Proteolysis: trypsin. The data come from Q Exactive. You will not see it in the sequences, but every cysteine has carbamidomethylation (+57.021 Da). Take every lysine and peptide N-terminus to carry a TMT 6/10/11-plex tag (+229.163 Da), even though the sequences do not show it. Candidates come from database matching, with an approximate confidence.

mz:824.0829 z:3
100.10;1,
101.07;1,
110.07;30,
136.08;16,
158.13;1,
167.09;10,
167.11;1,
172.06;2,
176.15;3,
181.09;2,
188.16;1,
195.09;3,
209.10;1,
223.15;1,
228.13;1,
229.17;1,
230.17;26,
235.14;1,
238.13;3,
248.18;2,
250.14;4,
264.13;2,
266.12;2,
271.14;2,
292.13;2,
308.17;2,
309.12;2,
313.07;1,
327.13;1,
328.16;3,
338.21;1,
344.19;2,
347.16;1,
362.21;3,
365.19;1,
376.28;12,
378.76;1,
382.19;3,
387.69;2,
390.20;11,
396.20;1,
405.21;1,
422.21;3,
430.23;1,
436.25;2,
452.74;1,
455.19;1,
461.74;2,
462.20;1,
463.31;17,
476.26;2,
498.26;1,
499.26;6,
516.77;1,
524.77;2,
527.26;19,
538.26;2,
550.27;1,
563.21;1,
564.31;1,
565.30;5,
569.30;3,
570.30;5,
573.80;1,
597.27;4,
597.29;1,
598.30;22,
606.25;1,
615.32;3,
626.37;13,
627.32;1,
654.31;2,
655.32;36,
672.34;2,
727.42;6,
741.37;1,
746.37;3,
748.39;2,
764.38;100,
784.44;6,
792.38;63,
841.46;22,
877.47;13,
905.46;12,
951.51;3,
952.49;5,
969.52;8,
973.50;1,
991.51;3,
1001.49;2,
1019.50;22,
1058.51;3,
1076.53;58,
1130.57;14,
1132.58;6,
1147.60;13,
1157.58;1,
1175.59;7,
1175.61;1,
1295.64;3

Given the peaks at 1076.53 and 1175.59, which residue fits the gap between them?
Between the peaks lies a gap of 99.06, matching valine (V), for which the residue mass is 99.07.

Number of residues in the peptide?
A total of 18 residues.

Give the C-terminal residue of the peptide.
K (lysine).

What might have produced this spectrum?
1) CHAGHLNGVYYQGGTYSK [0.99]

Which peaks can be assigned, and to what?
110.07  immonium H
136.08  immonium Y
167.09  int GH-CO
195.09  int GH
209.10  int HA
223.15  y2-H2O^2+
228.13  int LN
230.17  intact tag
264.13  b2^2+
266.12  int HAG
271.14  int NGV
292.13  int YQ
308.17  int GHL
328.16  b4^2+
362.21  a1
365.19  int HLN
376.28  y1
387.69  b5-H2O^2+
390.20  b1
422.21  int GHLN
455.19  int YYQ
463.31  y2
476.26  y7-H2O^2+
499.26  a2
527.26  b2
570.30  a3
598.30  b3
626.37  y3
627.32  a4
655.32  b4
727.42  y4
764.38  a5
784.44  y5
792.38  b5
841.46  y6
877.47  a6
905.46  b6
951.51  y7-H2O
952.49  y7-NH3
969.52  y7
991.51  a7
1001.49  b7-H2O
1019.50  b7
1058.51  b8-H2O
1076.53  b8
1132.58  y8
1147.60  a9
1157.58  b9-H2O
1175.59  b9
1295.64  y9